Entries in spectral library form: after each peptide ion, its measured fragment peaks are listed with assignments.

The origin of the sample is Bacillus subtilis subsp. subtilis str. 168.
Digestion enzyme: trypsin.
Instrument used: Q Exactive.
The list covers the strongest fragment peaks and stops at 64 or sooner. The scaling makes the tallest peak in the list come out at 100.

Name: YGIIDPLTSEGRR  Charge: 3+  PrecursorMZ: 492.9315
110.072(8%);112.087(1%) immonium R-NH3;115.087(2%);119.049(7%);129.102(4%);
130.086(3%);136.076(93%) immonium Y;143.118(10%) int. GI-CO;147.044(5%);147.113(4%);
148.076(4%);171.113(4%) int. GI;175.119(10%) y1;183.149(9%) int. PL-CO;193.097(7%) a2;
199.180(8%) int. II-CO;201.124(3%) int. ID-CO;211.145(5%) int. PL;212.015(4%);221.092(14%) b2;
227.175(1%) int. II;229.117(2%) int. ID;258.144(2%);273.135(4%);284.198(2%) int. GII;
301.130(7%);334.177(3%) b3;342.204(1%) int. IID;377.204(3%);388.240(2%) y3;
430.187(4%);448.198(4%);449.249(2%) y8-H2O^2;449.740(4%) y8-NH3^2;534.245(1%);
562.242(12%);563.258(5%);587.290(1%) y5-NH3;604.319(1%) y5;634.303(11%);
657.365(8%) y12^2;688.339(3%) y6-NH3;705.359(4%) y6;732.343(4%);741.388(3%);
747.387(2%);801.415(2%) y7-NH3;804.405(2%);898.473(2%) y8-NH3;915.490(2%);
915.500(100%) y8;1030.525(7%) y9;1143.613(12%) y10;1314.712(6%)
Probability correct: 0.99

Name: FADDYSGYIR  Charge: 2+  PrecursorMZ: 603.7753
102.965(3%);103.056(3%);119.426(3%);120.082(100%) immonium F;136.077(10%) immonium Y;
141.740(3%);144.613(3%);150.933(3%);175.120(9%) y1;191.119(30%) a2;
192.071(4%);219.114(16%) b2;288.203(5%) y2;290.831(3%);305.270(4%);
334.143(5%) b3;508.293(9%) y4;595.325(16%) y5;758.384(13%) y6;873.406(8%) y7;
988.444(33%) y8;1059.483(15%) y9
Probability correct: 0.99

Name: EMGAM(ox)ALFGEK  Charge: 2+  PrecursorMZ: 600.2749
102.056(15%) a1;104.017(22%);104.054(8%) immonium M;120.082(11%) immonium F;129.066(6%);
129.103(29%) y1-H2O;130.087(26%) y1-NH3;138.055(7%);147.113(49%) y1;159.077(24%);
167.082(100%);175.121(11%);184.110(8%);185.093(80%);187.072(28%);
190.037(11%);192.069(33%);195.077(20%);201.125(48%);210.312(34%);
210.338(9%);212.104(59%);215.084(15%);224.042(25%);229.119(10%);
233.096(78%) a2;240.135(8%);243.080(34%) b2-H2O;248.038(12%);258.145(15%) y2-H2O;
262.039(11%);294.232(8%);300.102(39%) b3-H2O;302.099(18%);311.172(20%);
316.098(13%);330.263(7%);333.179(63%) y3;343.144(19%);359.245(10%);
371.140(47%) b4-H2O;409.723(7%);438.236(26%);474.267(10%);477.243(11%);
480.247(89%) y4;518.176(29%) b5-H2O;523.067(7%);589.210(14%) b6-H2O;593.329(40%) y5;
652.349(19%);660.336(41%);664.368(73%) y6;747.405(22%) y7-CH4SO;759.398(38%);
811.402(29%) y7;849.408(9%);873.461(9%);875.463(48%) y9-CH4SO;939.462(35%) y9;
970.502(73%);1117.535(26%)
Probability correct: 0.99